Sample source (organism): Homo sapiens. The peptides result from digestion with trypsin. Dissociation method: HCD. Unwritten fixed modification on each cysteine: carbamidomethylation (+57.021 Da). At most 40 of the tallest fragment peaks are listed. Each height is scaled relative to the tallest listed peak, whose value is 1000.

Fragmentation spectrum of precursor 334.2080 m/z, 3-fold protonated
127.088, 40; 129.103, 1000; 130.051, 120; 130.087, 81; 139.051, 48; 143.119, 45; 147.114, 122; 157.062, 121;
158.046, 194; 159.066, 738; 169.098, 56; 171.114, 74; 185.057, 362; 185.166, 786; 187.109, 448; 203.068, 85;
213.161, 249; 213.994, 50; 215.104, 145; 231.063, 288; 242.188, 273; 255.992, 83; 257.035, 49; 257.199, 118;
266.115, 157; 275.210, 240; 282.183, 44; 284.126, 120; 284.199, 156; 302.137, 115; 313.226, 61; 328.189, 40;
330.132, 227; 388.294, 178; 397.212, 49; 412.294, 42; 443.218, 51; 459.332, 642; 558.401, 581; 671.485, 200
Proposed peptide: DDVIVALKK (almost certain, 99%)
Modified residues: none; Monoisotopic mass: 999.5964 Da; Precursor error: +5.7 ppm; Bond coverage: 7 of 8; Source protein: tRNA wybutosine-synthesizing protein 3 homolog (TYW3, Q6IPR3); Residues: 83-91; Protein's organism: Homo sapiens; Observed mass: 999.602 Da; Order taken from the database: none
Peak labels: 129.103: y1-H2O; 130.087: y1-NH3; 147.114: y1; 203.068: a2; 231.063: b2; 257.199: y2-H2O; 275.210: y2; 284.199: int IVA; 302.137: a3; 313.226: int ALK; 328.189: int DVI; 330.132: b3; 388.294: y3; 412.294: int VALK; 443.218: b4; 459.332: y4; 558.401: y5; 671.485: y6